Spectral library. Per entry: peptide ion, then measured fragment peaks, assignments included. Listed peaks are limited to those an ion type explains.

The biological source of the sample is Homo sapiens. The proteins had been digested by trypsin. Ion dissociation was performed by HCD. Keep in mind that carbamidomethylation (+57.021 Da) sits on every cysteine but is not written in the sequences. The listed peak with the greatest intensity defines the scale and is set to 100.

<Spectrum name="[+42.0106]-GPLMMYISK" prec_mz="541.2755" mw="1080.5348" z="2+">
<mz>129.10 130.09 136.08 147.11 169.10 173.13 183.15 197.09 201.12 211.14 216.13 234.14 235.09 245.13 249.16 263.09 267.12 277.15 282.18 295.11 310.18 342.18 347.23 376.17 408.19 423.21 426.15 441.22 491.76 510.29 539.24 641.33 772.37 885.46 982.51</mz>
<h>24 13 22 27 100 5 29 64 8 15 11 69 8 17 11 34 18 8 5 24 45 7 40 26 11 5 53 11 7 28 14 33 61 34 6</h>
<annotation>"y1-H2O" "y1-NH3" "imm Y" "y1" "a2" "int IS-CO" "int PL-CO" "b2" "int IS" "int PL" "y2-H2O" "y2" "int MM-CO" "int LM" "int YI-CO" "int MM" "int MY-CO" "int YI" "a3" "int MY" "b3" "int PLM" "y3" "int LMM" "int MYI" "b4-H2O" "int MMY" "b4" "y8^2" "y4" "int LMMY" "y5" "y6" "y7" "y8"</annotation>
</Spectrum>
Confidence: 99%

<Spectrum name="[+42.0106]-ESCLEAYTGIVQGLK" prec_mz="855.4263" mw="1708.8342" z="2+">
<mz>129.10 133.04 136.08 144.07 147.11 231.10 241.08 243.13 246.13 259.09 260.20 270.18 274.12 285.16 314.17 317.22 371.23 401.11 403.16 419.12 427.27 428.25 445.28 504.21 514.20 532.21 544.35 643.24 661.25 714.45 732.29 815.50 978.56 1049.60 1160.64 1178.64 1291.73</mz>
<h>23 48 21 31 21 19 43 29 32 22 17 14 29 19 20 49 13 100 35 100 15 45 63 13 15 22 72 19 16 59 14 80 69 89 15 85 22</h>
<annotation>"y1-H2O" "imm C(cam)" "imm Y" "a1" "y1" "a2" "b2-H2O" "int LE" "int CL-CO" "b2" "y2" "int GIV" "int CL" "int VQG" "int LEA" "y3" "int TGIV" "b3-H2O" "int CLE" "b3" "y4-H2O" "y4-NH3" "y4" "a4" "b4-H2O" "b4" "y5" "b5-H2O" "b5" "y7" "b6" "y8" "y9" "y10" "y11-H2O" "y11" "y12"</annotation>
</Spectrum>
Confidence: 99%

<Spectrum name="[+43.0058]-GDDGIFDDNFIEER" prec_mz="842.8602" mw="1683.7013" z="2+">
<mz>101.03 102.06 120.08 173.06 175.12 216.06 288.08 304.16 331.09 345.10 370.10 388.11 433.20 501.19 546.29 693.36 807.40 922.42 1037.45 1184.52</mz>
<h>9 5 21 14 22 18 35 24 17 28 5 90 22 7 16 6 16 14 29 100</h>
<annotation>"b1" "imm E" "imm F" "int DG" "y1" "b2" "int DDG" "y2" "b3" "int DDN" "b4-H2O" "b4" "y3" "b5" "y4" "y5" "y6" "y7" "y8" "y9"</annotation>
</Spectrum>
Confidence: 99%

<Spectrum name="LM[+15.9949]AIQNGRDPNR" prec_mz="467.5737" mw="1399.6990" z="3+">
<mz>175.12 197.13 261.13 268.17 272.14 332.16 368.20 369.19 386.21 414.71 429.88 443.20 446.24 469.73 470.22 478.74 501.24 526.77 535.28 561.79 562.29 570.80 612.31 635.31 635.80 644.31 697.34 811.38 939.43</mz>
<h>8 14 14 3 2 7 3 5 75 3 3 1 23 2 4 13 2 1 16 1 4 100 27 1 1 29 2 4 2</h>
<annotation>"y1" "b2-CH4SO" "b2" "b3-CH4SO" "y2-NH3" "b3" "y3-H2O" "y3-NH3" "y3" "y7^2" "y11^3" "int NGRD" "parent-CH4SO^3" "y8-H2O^2" "y8-NH3^2" "y8^2" "y4" "y9-NH3^2" "y9^2" "y10-H2O^2" "y10-NH3^2" "y10^2" "y11-CH4SO^2" "y11-H2O^2" "y11-NH3^2" "y11^2" "y6-NH3" "y7-NH3" "y8-NH3"</annotation>
</Spectrum>
Confidence: 99%